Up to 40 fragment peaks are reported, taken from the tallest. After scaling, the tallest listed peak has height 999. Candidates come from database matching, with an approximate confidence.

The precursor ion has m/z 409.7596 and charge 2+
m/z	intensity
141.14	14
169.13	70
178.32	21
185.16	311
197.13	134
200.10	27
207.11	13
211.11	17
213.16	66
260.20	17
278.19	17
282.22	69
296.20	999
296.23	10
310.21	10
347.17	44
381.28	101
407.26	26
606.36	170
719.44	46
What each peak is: y2 +LK 260.20; y3 +F 407.26; y5 +AQ 606.36; y6 +I 719.44; b2 +VI 213.16; a2 185.16; int. AQF 347.17
Call: VIAQFLK
P(correct): 0.98
Other possibilities: none in contention
Modified residues: none | Precursor mass error: -1.9 ppm | Intensity explained: 31% | Backbone bonds with an ion: 4 of 6 | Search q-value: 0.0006 | Neutral mass: 817.505 Da | Stretches of unproven order: A3-Q4, L6-K7

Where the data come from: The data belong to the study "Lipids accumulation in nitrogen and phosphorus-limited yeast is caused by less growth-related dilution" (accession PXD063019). The study's record names Yarrowia lipolytica and Rhodotorula toruloides. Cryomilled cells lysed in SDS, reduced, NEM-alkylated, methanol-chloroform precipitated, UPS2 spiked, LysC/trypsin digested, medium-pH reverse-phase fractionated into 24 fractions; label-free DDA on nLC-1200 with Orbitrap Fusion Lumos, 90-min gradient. Protein digestion was performed with trypsin. Method used for fragmentation: HCD.